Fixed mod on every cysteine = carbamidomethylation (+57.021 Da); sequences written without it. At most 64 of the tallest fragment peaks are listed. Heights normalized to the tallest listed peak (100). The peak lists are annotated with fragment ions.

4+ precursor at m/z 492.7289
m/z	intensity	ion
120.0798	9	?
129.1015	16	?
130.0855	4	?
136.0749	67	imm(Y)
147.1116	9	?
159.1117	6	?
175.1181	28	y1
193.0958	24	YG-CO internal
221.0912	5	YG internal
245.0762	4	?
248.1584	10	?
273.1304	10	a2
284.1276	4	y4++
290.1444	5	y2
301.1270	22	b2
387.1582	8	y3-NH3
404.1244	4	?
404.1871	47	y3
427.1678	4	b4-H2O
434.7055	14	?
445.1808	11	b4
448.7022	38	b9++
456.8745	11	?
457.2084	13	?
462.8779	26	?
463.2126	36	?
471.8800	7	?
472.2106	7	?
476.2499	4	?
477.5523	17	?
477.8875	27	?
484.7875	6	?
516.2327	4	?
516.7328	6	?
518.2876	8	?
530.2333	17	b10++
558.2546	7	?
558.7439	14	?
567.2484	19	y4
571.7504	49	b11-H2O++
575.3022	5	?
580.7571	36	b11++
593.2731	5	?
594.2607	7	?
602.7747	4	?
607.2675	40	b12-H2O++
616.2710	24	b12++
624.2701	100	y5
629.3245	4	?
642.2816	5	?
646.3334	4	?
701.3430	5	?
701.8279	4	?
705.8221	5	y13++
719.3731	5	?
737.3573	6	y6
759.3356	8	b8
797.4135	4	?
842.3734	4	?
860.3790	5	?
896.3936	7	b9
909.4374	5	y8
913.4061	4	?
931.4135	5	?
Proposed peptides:
  HYGSLSGGHYTAIGYNDR [confident, 99%]
Monoisotopic mass: 1966.8922 Da | Mass error: -2.9 ppm | Backbone bonds with an ion: 13 of 17 | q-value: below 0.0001 | Source protein: Ubiquitin carboxyl-terminal hydrolase (usp-4, V6CJY2) | Organism: Caenorhabditis elegans

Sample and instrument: Sample: Caenorhabditis elegans. Embryo extracts incubated with GFP-Trap beads, washed, boiled in SDS buffer, SDS-PAGE and in-gel digestion; nanoLC (C18, 73-min gradient) on Orbitrap Exploris 480 with FAIMS Pro (CV -45/-65), DDA, label-free quantification. Sample conditions: material: embryos; treatment: heat stress (26 °C); extract: GFP-Trap immunoprecipitation. The peptides result from digestion with trypsin. For these measurements the instrument was Orbitrap Exploris 480 and fragmentation was done by HCD.